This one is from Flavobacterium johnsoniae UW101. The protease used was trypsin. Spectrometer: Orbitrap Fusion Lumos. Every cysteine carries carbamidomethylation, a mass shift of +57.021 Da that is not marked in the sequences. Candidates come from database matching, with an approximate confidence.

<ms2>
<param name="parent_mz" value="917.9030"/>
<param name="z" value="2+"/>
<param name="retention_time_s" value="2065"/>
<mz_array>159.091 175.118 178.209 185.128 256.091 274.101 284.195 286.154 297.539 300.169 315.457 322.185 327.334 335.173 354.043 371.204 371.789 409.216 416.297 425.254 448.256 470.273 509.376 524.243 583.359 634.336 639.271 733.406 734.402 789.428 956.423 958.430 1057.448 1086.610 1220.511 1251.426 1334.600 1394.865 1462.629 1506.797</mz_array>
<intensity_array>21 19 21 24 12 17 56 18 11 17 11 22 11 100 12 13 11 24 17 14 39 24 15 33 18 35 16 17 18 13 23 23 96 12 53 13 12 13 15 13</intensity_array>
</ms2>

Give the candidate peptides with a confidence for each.
GDTVEIYPSYADDAYR
Probability correct: 99%
Close rivals: none

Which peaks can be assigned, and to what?
y9 (1057.448); y10 (1220.511); y4 (524.243); y3 (409.216); y1 (175.118); b3 (274.101); y5 (639.271); y12 (1462.629); b3-H2O (256.091)

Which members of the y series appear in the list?
y1, y3, y4, y5, y9, y10 and y12.

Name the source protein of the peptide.
UvrABC system protein B (uvrB, A5FHX1), residues 196 to 211.